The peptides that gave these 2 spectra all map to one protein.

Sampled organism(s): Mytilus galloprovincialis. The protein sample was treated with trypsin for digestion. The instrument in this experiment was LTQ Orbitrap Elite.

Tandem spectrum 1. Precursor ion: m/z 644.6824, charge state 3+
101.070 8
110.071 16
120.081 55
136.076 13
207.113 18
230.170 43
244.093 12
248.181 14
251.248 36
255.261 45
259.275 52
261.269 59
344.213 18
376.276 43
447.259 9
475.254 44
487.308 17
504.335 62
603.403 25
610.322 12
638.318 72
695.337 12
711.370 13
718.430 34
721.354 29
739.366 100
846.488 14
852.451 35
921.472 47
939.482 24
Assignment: [TMT6plex]-NMYTISFQDVQK[TMT6plex]
Match confidence: firm, 99%
Ions assigned:
739.37	b(4)
638.32	b(3)
504.34	y(2)
120.08	imm. F
921.47	b(6)-H2O
475.25	b(2)
230.17	tag ion
376.28	y(1)
852.45	b(5)
718.43	y(4)
721.35	b(4)-H2O
603.40	y(3)
939.48	b(6)
344.21	b(1)
487.31	y(2)-NH3
846.49	y(5)
136.08	imm. Y
711.37	a(4)
244.09	internal-QD
610.32	a(3)
447.26	a(2)
101.07	imm. Q

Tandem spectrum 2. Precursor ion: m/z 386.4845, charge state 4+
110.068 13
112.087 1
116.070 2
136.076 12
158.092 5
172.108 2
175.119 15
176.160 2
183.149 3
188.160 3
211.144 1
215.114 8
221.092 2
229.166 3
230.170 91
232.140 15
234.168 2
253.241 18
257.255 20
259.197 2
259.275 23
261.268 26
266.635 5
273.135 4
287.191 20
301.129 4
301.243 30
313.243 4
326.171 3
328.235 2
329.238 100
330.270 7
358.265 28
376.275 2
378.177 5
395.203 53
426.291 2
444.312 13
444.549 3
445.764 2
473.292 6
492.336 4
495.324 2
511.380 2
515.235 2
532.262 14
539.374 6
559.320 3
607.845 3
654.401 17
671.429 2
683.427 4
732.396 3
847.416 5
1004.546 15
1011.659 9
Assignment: [TMT6plex]-VPLDK[TMT6plex]HYGR
Match confidence: firm, 99%
Ions assigned:
329.24	b(1)
230.17	tag ion
395.20	y(3)
301.24	a(1)
654.40	b(4)
175.12	y(1)
1004.55	y(6)
232.14	y(2)
532.26	y(4)
136.08	imm. Y
1011.66	b(5)
215.11	y(2)-NH3
473.29	internal-DK[TMT6plex]
539.37	b(3)
266.64	y(4)^2+
378.18	y(3)-NH3
158.09	y(1)-NH3
273.14	internal-HY-CO
301.13	internal-HY
683.43	internal-PLDK[TMT6plex]
183.15	internal-PL-CO
326.17	internal-PLD
559.32	y(7)^2+
607.85	y(8)^2+
426.29	b(2)
515.24	y(4)-NH3
495.32	internal-K[TMT6plex]H
511.38	a(3)
221.09	internal-YG
211.14	internal-PL
112.09	imm. R-NH3

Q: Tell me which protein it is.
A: Transglutaminase-like domain-containing protein (MGAL_10B086807, A0A8B6H439).

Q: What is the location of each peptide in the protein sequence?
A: NMYTISFQDVQK (88-99), VPLDKHYGR (1273-1281).

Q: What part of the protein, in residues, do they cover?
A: In residues: 21 of 1306, or 2%.